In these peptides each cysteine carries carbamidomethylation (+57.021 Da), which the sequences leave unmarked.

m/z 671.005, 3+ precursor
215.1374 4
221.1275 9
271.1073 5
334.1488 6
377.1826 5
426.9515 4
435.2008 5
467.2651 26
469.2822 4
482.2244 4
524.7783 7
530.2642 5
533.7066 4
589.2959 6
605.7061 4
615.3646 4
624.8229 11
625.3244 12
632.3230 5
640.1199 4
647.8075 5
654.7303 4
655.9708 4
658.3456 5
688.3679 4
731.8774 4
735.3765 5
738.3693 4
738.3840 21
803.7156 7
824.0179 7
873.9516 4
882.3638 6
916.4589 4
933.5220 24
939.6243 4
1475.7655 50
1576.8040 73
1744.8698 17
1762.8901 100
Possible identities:
- TFWTNLAEDYRPAALSR (confidence 90%)
PTMs: none | Chemical formula: C91H135N25O27 | Explained intensity: 74% | Cleavages seen: 7 of 16 | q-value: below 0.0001 | Organism: Caulobacter vibrioides | Order not shown by the fragments: T1-F2, N5-L6, Y10-R17
Assigned peaks:
* 221.1275 = a2
* 435.2008 = b3
* 467.2651 = y8²⁺
* 524.7783 = y9²⁺
* 589.2959 = y10²⁺
* 624.8229 = y11²⁺
* 625.3244 = y11²⁺ M+1
* 738.3840 = y13²⁺
* 933.5220 = y8
* 1475.7655 = y13
* 1576.8040 = y14
* 1744.8698 = y15-H2O
* 1762.8901 = y15

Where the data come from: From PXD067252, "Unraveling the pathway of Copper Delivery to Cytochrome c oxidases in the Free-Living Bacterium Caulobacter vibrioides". Species of origin: Caulobacter vibrioides NA1000. Recorded for this sample: strain: NA1000; material: whole cells. Digestion protease: trypsin. The peptides were measured on timsTOF Pro.